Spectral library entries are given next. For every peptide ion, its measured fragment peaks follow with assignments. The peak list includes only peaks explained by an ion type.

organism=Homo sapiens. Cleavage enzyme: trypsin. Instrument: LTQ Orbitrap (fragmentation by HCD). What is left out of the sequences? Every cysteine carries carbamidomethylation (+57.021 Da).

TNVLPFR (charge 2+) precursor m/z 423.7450
120.082:25 (immonium F)
158.093:3 (y1-NH3)
175.120:28 (y1)
186.126:5 (internal NV-CO)
188.104:4 (a2)
198.089:5 (b2-H2O)
199.073:6 (b2-NH3)
214.121:2 (internal NV)
216.099:73 (b2)
217.136:6 (internal PF-CO)
245.131:6 (internal PF)
298.141:5 (b3-NH3)
315.168:19 (b3)
401.233:3 (y3-H2O)
402.217:20 (y3-NH3)
419.243:100 (y3)
532.327:58 (y4)
631.395:61 (y5)
654.372:5 (b6-H2O)
745.439:10 (y6)
Estimated confidence: almost certain, 99%